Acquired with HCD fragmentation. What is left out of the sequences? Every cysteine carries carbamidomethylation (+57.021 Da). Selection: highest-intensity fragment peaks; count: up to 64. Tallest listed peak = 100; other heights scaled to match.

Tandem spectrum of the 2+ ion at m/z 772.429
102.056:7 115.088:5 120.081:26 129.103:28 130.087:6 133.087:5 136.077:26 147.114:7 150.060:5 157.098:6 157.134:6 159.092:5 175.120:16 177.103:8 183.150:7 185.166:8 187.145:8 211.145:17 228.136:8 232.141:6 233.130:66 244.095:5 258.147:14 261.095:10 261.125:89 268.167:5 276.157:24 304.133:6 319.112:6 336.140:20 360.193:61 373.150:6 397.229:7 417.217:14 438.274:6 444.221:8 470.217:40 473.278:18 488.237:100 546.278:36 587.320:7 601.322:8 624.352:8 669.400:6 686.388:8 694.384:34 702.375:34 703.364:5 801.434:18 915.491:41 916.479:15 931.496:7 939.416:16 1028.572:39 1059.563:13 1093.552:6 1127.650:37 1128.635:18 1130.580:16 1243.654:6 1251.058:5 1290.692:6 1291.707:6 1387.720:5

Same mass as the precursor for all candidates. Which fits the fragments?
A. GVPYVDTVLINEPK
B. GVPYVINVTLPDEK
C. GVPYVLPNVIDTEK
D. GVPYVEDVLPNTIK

The answer is B.

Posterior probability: 0.99
Ion assignments: 147.114 (y1), 276.157 (y2), 488.237 (y4), 601.322 (y5), 702.375 (y6), 801.434 (y7), 915.491 (y8), 1028.572 (y9), 1127.650 (y10), 1290.692 (y11), 694.384 (y12(2+)), 157.098 (b2), 417.217 (b4), 130.087 (y1-17), 258.147 (y2-18), 129.103 (a2), 183.150 (int. LP-28), 211.145 (int. LP), 228.136 (int. IN), 233.130 (int. PY-28), 261.125 (int. PY), 360.193 (int. VPY), 473.278 (int. PYVI), 587.320 (int. PYVIN), 686.388 (int. PYVINV), 102.056 (Imm-E), 136.077 (Imm-Y)